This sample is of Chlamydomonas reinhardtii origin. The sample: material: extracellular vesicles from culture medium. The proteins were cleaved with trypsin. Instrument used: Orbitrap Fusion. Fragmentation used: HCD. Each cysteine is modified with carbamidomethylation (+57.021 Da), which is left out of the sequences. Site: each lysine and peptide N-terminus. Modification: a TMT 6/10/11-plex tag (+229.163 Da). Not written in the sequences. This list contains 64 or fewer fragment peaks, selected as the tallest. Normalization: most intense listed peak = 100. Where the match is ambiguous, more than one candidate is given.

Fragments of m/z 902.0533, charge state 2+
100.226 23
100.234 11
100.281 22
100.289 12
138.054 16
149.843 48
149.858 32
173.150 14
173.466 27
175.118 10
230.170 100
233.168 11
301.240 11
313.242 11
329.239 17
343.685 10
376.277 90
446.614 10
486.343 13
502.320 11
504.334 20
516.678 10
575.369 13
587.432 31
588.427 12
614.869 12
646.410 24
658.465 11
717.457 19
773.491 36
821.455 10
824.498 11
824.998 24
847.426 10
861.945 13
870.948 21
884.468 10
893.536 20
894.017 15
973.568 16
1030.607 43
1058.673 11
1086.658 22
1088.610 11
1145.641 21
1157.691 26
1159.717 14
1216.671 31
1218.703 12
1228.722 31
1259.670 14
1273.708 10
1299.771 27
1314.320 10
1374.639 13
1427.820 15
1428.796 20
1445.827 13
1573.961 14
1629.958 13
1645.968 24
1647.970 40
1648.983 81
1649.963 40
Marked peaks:
376.277: y1 +K
504.334: y3 +GA
575.369: y4 +A
646.410: y5 +A
717.457: y6 +A
1145.641: y10
1216.671: y11 +A
587.432: b1 +K
658.465: b2 +A
1086.658: b6
1157.691: b7 +A
1228.722: b8 +A
614.869: b8^2+
1299.771: b9 +A
1427.820: b11 +GA
893.536: precursor-NH3^2+
230.170: tag ion
Sequence: KAIEDAAAAGAK, probability 99%
Modifications: only the fixed ones; Elemental formula: C71[13C]12H142N17[15N]3O23; Calculated monoisotopic mass: 1802.0870 Da; Bonds covered: 7 of 11; From protein: CN hydrolase domain-containing protein (CHLRE_11g467717v5, A0A2K3D7T0); Position in protein: 77-88; Species: Chlamydomonas reinhardtii; Precursor neutral mass: 1802.092 Da; Stretches of unproven order: I3-A6, G10-A11